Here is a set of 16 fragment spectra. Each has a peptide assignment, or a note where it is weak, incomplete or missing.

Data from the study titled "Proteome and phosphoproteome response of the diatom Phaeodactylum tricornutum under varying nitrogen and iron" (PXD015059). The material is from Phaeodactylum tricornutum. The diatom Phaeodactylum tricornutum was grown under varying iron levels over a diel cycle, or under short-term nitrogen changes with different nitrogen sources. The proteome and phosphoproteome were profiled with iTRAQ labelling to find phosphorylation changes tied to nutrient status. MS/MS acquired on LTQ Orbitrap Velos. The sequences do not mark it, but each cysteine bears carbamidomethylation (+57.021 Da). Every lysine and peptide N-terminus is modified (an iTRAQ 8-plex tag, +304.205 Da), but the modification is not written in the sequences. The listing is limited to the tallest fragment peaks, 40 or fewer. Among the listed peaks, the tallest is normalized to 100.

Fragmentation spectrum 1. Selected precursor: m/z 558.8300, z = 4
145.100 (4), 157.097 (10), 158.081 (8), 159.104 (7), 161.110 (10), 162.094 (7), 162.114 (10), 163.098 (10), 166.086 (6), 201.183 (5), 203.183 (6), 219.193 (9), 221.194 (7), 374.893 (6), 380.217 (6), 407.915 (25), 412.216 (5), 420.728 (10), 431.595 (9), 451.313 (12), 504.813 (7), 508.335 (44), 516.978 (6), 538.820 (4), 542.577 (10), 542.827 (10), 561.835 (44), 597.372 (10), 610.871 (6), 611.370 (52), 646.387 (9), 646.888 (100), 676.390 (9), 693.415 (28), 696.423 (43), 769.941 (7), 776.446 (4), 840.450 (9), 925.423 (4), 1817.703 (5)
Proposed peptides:
  AKAENVAVM(ox)GQGK picked at isotope +1 (99%)
Monoisotopic mass: 2230.2872 Da
Intensity explained: 68%
Peak labels: y1 = 451.313; y2 = 508.335; y4 = 693.415; y5 = 840.450; y5²⁺ = 420.728; b4²⁺ = 504.813; b5²⁺ = 561.835; b6²⁺ = 611.370; b7²⁺ = 646.888; b8²⁺ = 696.423; b9²⁺ = 769.941; y4-NH3 = 676.390; y5-CH4SO = 776.446; y5-NH3²⁺ = 412.216; prec-CH4SO⁴⁺ = 542.577; prec-CH4SO⁴⁺ M+1 = 542.827

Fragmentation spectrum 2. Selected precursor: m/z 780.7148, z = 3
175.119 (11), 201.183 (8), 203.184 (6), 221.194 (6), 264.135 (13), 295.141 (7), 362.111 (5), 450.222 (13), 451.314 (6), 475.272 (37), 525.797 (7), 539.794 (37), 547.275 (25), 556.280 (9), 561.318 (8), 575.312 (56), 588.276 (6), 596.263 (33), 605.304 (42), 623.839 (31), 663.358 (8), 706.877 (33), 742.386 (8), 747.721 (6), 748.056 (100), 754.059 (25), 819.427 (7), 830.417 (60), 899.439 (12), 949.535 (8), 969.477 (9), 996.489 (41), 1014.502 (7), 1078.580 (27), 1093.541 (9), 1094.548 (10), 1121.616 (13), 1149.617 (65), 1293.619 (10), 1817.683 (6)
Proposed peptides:
  YRLPDEAPPS(ph)PQPGFER (99%)
Monoisotopic mass: 2339.1254 Da
Intensity explained: 84%
Peak labels: y1 = 175.119; y5 = 605.304; y7 = 830.417; y10²⁺ = 596.263; b5 = 949.535; b5²⁺ = 475.272; b6 = 1078.580; b6²⁺ = 539.794; b7 = 1149.617; b7²⁺ = 575.312; b8²⁺ = 623.839; y5-NH3 = 588.276; y8-H3PO4 = 899.439; y8-H3PO4²⁺ = 450.222; y9-H3PO4 = 996.489; y10-H3PO4 = 1093.541; y10-H3PO4²⁺ = 547.275; y12-H3PO4 = 1293.619; b9-H2O²⁺ = 663.358; b10-H3PO4²⁺ = 706.877; b12-H3PO4²⁺ = 819.427; a7 = 1121.616; prec-H3PO4³⁺ = 748.056; internal PPS(ph) = 362.111; y10-H3PO4 M+1 = 1094.548

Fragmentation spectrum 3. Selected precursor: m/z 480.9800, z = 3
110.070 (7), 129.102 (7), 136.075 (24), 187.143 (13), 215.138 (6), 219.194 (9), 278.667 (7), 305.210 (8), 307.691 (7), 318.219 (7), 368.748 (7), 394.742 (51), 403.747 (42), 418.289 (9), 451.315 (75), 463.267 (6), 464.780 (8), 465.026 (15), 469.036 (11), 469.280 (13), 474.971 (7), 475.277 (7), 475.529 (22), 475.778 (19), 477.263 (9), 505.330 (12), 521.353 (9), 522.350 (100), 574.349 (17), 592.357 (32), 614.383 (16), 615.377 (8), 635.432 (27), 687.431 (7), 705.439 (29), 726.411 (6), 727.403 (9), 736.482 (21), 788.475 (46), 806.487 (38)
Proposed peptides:
  LSSITLAK (99%)
Monoisotopic mass: 1439.9173 Da
Intensity explained: 60%
Peak labels: y1 = 451.315; y2 = 522.350; y3 = 635.432; y3²⁺ = 318.219; y4 = 736.482; y4²⁺ = 368.748; b1 = 418.289; b2 = 505.330; b3 = 592.357; b4 = 705.439; b5 = 806.487; b3-H2O = 574.349; b4-H2O = 687.431; b5-H2O = 788.475; prec-H2O³⁺ = 474.971; internal IT-CO = 187.143; internal IT = 215.138; intact tag = 305.210

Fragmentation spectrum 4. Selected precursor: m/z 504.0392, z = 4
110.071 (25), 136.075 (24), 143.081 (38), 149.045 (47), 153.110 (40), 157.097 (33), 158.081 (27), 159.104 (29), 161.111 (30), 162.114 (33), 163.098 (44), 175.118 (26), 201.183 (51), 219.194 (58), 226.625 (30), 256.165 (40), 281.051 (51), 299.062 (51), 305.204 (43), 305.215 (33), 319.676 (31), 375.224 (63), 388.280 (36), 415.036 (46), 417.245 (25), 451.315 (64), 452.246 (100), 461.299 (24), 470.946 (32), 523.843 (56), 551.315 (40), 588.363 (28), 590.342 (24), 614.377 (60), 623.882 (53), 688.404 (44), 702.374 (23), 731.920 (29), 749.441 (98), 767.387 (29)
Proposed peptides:
  M(ox)VSEAEKYK (99%)
Monoisotopic mass: 2012.1380 Da
Intensity explained: 34%
Peak labels: y1 = 451.315; y2 = 614.377; y3²⁺ = 523.843; y4²⁺ = 588.363; y5²⁺ = 623.882; y6²⁺ = 688.404; y7²⁺ = 731.920; b1 = 452.246; b2 = 551.315; b4 = 767.387; immonium Y = 136.075; intact tag = 305.215

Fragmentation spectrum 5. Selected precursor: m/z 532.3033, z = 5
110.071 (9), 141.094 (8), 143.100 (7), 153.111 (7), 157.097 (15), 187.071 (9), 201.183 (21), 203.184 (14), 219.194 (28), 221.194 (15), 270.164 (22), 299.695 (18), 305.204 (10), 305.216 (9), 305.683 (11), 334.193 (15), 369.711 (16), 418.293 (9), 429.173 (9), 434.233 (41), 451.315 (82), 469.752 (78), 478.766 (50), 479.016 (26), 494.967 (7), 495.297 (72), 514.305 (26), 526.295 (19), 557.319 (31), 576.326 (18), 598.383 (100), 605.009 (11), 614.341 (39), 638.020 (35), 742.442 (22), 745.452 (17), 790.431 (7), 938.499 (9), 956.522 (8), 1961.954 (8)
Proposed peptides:
  PHAGAEALKGEGNAFFK picked at isotope +1 (95%)
  PHAGAEALKGEGN(deam)AFFK (5%)
Monoisotopic mass: 2655.4901 Da
Intensity explained: 74%
Peak labels (first sequence): y1 = 451.315; y2 = 598.383; y2²⁺ = 299.695; y3 = 745.452; b2²⁺ = 270.164; b3²⁺ = 305.683; b4²⁺ = 334.193; b5²⁺ = 369.711; b6²⁺ = 434.233; b7 = 938.499; b7²⁺ = 469.752; b8²⁺ = 526.295; b9²⁺ = 742.442; b9³⁺ = 495.297; b10³⁺ = 514.305; b11³⁺ = 557.319; b12³⁺ = 576.326; b13³⁺ = 614.341; b14²⁺ = 956.522; b14³⁺ = 638.020; internal GE = 187.071; immonium H = 110.071; intact tag = 305.216

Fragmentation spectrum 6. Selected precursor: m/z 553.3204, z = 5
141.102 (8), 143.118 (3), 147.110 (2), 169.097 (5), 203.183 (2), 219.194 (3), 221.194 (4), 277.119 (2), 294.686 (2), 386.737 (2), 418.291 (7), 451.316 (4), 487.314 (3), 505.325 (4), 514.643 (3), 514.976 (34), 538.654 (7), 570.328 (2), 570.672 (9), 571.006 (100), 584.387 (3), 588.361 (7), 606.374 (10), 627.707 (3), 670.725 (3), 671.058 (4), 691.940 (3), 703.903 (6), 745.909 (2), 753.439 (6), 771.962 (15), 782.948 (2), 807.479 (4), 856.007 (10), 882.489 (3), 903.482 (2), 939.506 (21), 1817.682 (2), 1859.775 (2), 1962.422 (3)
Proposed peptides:
  LSTFEGIPAPYDKQKR (99%)
Monoisotopic mass: 2761.5895 Da
Intensity explained: 82%
Peak labels: y4²⁺ = 584.387; y7²⁺ = 771.962; y7³⁺ = 514.976; y8²⁺ = 807.479; y8³⁺ = 538.654; y9²⁺ = 856.007; y9³⁺ = 571.006; y11³⁺ = 627.707; y12³⁺ = 670.725; b1 = 418.291; b2 = 505.325; b3 = 606.374; b4 = 753.439; b5 = 882.489; b6 = 939.506; b2-H2O = 487.314; b3-H2O = 588.361; internal PA-CO = 141.102; internal PA = 169.097; internal FE = 277.119; y12³⁺ M+1 = 671.058

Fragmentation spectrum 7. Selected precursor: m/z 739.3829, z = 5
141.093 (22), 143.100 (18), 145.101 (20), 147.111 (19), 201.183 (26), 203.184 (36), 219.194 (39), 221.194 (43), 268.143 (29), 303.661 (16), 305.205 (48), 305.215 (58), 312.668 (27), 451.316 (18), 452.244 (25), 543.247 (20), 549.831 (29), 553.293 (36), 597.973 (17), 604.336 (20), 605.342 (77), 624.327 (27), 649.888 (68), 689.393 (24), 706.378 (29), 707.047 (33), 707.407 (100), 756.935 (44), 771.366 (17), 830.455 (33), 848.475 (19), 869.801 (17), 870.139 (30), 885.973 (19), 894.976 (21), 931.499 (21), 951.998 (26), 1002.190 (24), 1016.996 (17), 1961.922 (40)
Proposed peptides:
  M(ox)TAM(ox)ENASKNANEM(ox)VDSLTLKYNR picked at isotope +1 (95%)
Monoisotopic mass: 3690.8783 Da
Intensity explained: 47%
Peak labels: y6²⁺ = 549.831; y8²⁺ = 649.888; y9²⁺ = 707.407; y10²⁺ = 756.935; y11²⁺ = 830.455; y12²⁺ = 894.976; y13²⁺ = 951.998; y17³⁺ = 869.801; y19³⁺ = 931.499; b1 = 452.244; b2 = 553.293; b3 = 624.327; b4 = 771.366; b13²⁺ = 1016.996; y12-H2O²⁺ = 885.973; intact tag = 305.215; y17³⁺ M+1 = 870.139

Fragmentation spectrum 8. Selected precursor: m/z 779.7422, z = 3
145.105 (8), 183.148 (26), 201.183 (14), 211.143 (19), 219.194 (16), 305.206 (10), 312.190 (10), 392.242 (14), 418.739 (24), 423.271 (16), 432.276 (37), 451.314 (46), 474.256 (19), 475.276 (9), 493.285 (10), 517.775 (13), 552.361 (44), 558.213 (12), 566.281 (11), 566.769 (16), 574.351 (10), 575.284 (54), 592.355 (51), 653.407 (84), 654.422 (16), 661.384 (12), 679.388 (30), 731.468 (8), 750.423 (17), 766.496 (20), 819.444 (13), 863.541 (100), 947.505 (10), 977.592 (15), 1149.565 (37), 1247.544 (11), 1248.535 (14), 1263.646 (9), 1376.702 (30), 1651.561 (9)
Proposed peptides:
  STVSAS(ph)QSDLNPLTTK (95%)
Monoisotopic mass: 2336.2086 Da
Intensity explained: 72%
Peak labels: y1 = 451.314; y2 = 552.361; y3 = 653.407; y4 = 766.496; y5 = 863.541; y5²⁺ = 432.276; y6 = 977.592; b1 = 392.242; b2 = 493.285; b3 = 592.355; b4 = 679.388; b5 = 750.423; b9 = 1247.544; y5-H2O²⁺ = 423.271; b2-H2O = 475.276; b3-H2O = 574.351; b6-H3PO4 = 819.444; b7-H3PO4 = 947.505; b9-H3PO4 = 1149.565; internal PL-CO = 183.148; internal PL = 211.143; internal PLT = 312.190; intact tag = 305.206; y3 M+1 = 654.422; b9 M+1 = 1248.535

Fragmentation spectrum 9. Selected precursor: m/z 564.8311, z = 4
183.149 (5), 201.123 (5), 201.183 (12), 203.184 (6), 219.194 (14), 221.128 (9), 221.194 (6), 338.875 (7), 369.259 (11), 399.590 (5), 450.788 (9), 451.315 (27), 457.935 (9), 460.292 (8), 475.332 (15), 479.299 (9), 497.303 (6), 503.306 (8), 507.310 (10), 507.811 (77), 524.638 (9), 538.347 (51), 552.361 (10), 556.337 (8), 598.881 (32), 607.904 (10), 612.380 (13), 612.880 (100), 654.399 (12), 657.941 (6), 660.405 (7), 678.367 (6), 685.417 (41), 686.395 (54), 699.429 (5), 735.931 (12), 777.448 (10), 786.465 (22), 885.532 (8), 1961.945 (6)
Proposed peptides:
  KYGGPIM(ox)VTFSK (99%)
Monoisotopic mass: 2255.3116 Da
Intensity explained: 65%
Peak labels: y1 = 451.315; y2 = 538.347; y3 = 685.417; y4 = 786.465; y5 = 885.532; b1²⁺ = 369.259; b2²⁺ = 450.788; b3²⁺ = 479.299; b4²⁺ = 507.811; b5²⁺ = 556.337; b6²⁺ = 612.880; b7²⁺ = 686.395; b8²⁺ = 735.931; b9-H2O²⁺ = 777.448; internal VT = 201.123

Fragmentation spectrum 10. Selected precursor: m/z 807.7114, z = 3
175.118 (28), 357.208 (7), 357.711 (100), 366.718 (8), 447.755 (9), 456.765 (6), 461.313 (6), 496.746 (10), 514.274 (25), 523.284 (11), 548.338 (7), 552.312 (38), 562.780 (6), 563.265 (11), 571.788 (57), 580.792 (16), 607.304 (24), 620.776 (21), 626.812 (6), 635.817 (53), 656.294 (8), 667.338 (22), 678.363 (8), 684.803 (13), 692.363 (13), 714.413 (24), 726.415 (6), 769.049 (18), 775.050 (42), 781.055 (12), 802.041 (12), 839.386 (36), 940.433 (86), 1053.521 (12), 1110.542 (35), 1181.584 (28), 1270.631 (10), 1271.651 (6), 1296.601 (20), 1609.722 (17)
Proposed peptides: no confident match

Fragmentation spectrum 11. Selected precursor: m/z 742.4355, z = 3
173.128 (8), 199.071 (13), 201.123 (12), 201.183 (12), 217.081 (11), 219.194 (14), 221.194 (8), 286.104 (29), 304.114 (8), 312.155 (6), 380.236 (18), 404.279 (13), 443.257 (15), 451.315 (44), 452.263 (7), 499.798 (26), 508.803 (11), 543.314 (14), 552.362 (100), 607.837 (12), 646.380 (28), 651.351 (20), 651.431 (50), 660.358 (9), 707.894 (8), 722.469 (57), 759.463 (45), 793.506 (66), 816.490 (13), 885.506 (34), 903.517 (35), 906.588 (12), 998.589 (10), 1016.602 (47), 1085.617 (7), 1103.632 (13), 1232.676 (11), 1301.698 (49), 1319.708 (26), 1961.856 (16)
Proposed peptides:
  VNQIGSISESIAAVTK (99%)
Monoisotopic mass: 2224.2888 Da
Intensity explained: 79%
Peak labels: y1 = 451.315; y2 = 552.362; y3 = 651.431; y4 = 722.469; y5 = 793.506; y6 = 906.588; b1 = 404.279; b3 = 646.380; b4 = 759.463; b5 = 816.490; b6 = 903.517; b7 = 1016.602; b8 = 1103.632; b9 = 1232.676; b10 = 1319.708; b6-H2O = 885.506; b7-H2O = 998.589; b8-H2O = 1085.617; b10-H2O = 1301.698; internal SI-CO = 173.128; internal SE-H2O = 199.071; internal SI = 201.123; internal SE = 217.081; internal SES-H2O = 286.104; internal SES = 304.114

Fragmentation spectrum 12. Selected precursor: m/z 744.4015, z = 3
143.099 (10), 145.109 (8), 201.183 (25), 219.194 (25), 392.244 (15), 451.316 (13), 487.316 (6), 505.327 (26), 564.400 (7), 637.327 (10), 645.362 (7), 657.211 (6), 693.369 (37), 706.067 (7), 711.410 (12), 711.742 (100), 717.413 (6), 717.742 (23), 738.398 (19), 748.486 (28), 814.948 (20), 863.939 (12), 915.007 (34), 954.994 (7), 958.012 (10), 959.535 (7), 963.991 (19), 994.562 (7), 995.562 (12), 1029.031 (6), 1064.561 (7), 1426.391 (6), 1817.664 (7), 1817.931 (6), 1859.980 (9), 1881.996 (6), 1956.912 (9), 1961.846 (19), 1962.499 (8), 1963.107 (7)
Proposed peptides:
  SLPLEDSNRS(ph)PSLK (70%)
  SLPLEDS(ph)NRSPSLK (25%)
Peak labels (first sequence): y1 = 451.316; y2 = 564.400; y4 = 748.486; y12²⁺ = 863.939; b1 = 392.244; b2 = 505.327; b6 = 959.535; y9-H3PO4²⁺ = 645.362; y12-H3PO4²⁺ = 814.948; b2-H2O = 487.316; b10-H3PO4²⁺ = 693.369; prec-H3PO4³⁺ = 711.742; prec-H2O³⁺ = 738.398

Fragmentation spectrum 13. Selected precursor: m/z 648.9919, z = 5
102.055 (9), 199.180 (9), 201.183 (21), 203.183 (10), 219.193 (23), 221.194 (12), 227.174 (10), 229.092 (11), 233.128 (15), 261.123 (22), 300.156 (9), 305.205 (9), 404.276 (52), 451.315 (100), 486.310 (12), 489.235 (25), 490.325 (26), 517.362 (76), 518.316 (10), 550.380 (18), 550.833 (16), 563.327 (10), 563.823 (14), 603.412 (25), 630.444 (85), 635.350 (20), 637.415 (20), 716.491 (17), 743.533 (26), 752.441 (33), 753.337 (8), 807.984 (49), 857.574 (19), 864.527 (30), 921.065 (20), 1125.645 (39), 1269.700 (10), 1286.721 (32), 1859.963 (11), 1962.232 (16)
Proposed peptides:
  VLLLNNEGEILIGKPYLDSVK picked at isotope +1 (99%)
Monoisotopic mass: 3238.9309 Da
Intensity explained: 83%
Peak labels: y1 = 451.315; y2 = 550.380; y3 = 637.415; y4 = 752.441; y7 = 1125.645; y7²⁺ = 563.327; y9²⁺ = 807.984; y10²⁺ = 864.527; y11²⁺ = 921.065; b1 = 404.276; b2 = 517.362; b3 = 630.444; b4 = 743.533; b5 = 857.574; b9 = 1286.721; b9-NH3 = 1269.700; internal LL-CO = 199.180; internal LL = 227.174; internal NN = 229.092; internal PY-CO = 233.128; internal PY = 261.123; internal GEI = 300.156; internal PYLD = 489.235; internal GK = 490.325; internal IGK = 603.412; internal LIGK = 716.491; immonium E = 102.055; y7²⁺ M+1 = 563.823

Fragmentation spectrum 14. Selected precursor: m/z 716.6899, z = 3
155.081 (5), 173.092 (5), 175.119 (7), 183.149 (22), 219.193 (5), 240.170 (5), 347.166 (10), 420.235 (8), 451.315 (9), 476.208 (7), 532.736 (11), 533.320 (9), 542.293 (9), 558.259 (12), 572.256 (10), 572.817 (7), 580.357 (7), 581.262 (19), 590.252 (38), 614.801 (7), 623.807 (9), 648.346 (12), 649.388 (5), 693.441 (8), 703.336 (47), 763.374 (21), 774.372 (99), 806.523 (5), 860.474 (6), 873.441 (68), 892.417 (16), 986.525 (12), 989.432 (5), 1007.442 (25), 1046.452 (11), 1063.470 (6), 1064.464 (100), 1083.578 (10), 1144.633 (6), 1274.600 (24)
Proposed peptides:
  DLDDEDGPIVALNEGDR picked at isotope +1 (99%)
Monoisotopic mass: 2146.0333 Da
Intensity explained: 77%
Peak labels: y1 = 175.119; y3 = 347.166; y4 = 476.208; y5 = 590.252; y6 = 703.336; y7 = 774.372; y8 = 873.441; y9 = 986.525; y10 = 1083.578; y10²⁺ = 542.293; b1 = 420.235; b2 = 533.320; b3 = 648.346; b4 = 763.374; b5 = 892.417; b6 = 1007.442; b7 = 1064.464; b9 = 1274.600; b6-H2O = 989.432; b7-H2O = 1046.452; internal GP = 155.081

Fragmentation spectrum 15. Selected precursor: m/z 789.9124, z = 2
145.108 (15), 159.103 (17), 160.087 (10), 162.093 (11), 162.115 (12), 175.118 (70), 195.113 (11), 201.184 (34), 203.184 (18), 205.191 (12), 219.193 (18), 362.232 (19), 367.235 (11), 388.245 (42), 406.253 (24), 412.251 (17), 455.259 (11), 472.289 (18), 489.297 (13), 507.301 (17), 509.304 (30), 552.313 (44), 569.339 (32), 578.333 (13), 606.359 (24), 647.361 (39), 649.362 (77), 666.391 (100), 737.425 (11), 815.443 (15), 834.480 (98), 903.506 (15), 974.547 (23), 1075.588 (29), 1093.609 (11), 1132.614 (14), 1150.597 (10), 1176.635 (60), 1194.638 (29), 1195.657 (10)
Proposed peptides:
  TTAS(ph)PAPPPTVR (99%)
Monoisotopic mass: 1577.8121 Da
Intensity explained: 61%
Peak labels: y1 = 175.118; y4 = 472.289; y5 = 569.339; y6 = 666.391; y7 = 737.425; y8 = 834.480; b1 = 406.253; b2 = 507.301; b3 = 578.333; y4-NH3 = 455.259; y5-NH3 = 552.313; y6-NH3 = 649.362; y9-H3PO4 = 903.506; y10-H3PO4 = 974.547; y11-H3PO4 = 1075.588; b2-H2O = 489.297; b4-H3PO4 = 647.361; b6-H3PO4 = 815.443; internal PP = 195.113

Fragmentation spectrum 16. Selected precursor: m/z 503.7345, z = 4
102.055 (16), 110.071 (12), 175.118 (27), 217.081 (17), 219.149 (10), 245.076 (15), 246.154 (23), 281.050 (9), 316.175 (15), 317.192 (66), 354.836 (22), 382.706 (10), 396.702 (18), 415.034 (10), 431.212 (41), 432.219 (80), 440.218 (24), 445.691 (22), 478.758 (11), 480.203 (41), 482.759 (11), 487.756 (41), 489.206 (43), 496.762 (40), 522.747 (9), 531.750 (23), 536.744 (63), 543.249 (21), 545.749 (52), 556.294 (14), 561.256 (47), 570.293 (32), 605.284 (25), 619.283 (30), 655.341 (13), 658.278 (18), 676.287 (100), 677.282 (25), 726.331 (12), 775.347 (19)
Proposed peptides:
  GS(ph)SHHSLFVDEDAAR (55%)
  GSS(ph)HHSLFVDEDAAR (40%)
Peak labels (first sequence): y1 = 175.118; y2 = 246.154; y3 = 317.192; y4 = 432.219; y5 = 561.256; y6 = 676.287; y7 = 775.347; b5²⁺ = 445.691; b6²⁺ = 489.206; b7²⁺ = 545.749; b8²⁺ = 619.283; b10²⁺ = 726.331; y5-H2O = 543.249; y6-H2O = 658.278; b4-H3PO4 = 655.341; b5-H3PO4²⁺ = 396.702; b6-H3PO4²⁺ = 440.218; b6-H2O²⁺ = 480.203; b7-H3PO4²⁺ = 496.762; b7-H2O²⁺ = 536.744; b8-H3PO4²⁺ = 570.293; internal DE-CO = 217.081; internal DE = 245.076; immonium E = 102.055; immonium H = 110.071; y6 M+1 = 677.282